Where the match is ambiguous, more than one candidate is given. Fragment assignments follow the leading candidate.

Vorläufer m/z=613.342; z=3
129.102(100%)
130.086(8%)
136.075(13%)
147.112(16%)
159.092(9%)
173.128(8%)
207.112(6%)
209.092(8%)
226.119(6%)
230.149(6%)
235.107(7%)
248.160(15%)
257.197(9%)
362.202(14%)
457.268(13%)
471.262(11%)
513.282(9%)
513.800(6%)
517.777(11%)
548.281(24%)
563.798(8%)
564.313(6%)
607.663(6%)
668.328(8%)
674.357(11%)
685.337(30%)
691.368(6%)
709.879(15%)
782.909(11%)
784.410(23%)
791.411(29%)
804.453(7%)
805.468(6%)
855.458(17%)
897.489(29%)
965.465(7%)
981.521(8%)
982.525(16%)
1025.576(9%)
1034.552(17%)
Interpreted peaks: {"b2^2": 129.102, "y1-NH3": 130.086, "immonium Y": 136.075, "y1": 147.112, "immonium W": 159.092, "YA-CO internal": 207.112, "y2-H2O": 230.149, "YA internal": 235.107, "y2": 248.160, "b2": 257.197, "y3": 362.202, "b8^2": 471.262, "y8^2": 517.777, "y4": 548.281, "precursor-NH3^3": 607.663, "y11^2": 674.357, "y5": 685.337, "b6": 691.368, "y12^2": 709.879, "y6": 784.410, "y13^2": 791.411, "b7": 804.453, "y14^2": 855.458, "y7": 897.489, "y8": 1034.552}
Top candidate: KKYAAELHLVHWNTK (confidence 99%)
Share of listed intensity explained: 77%
Bond coverage: 13 of 14
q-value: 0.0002
Measured neutral mass: 1837.004 Da

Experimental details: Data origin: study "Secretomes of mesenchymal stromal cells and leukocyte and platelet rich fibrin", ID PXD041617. The sample under study is from Homo sapiens. Experimental condition: material: L-PRF conditioned medium; extract: conditioned medium, 3 kDa ultrafiltration. The proteins had been digested by trypsin. Which instrument and fragmentation? LTQ Orbitrap Elite and HCD.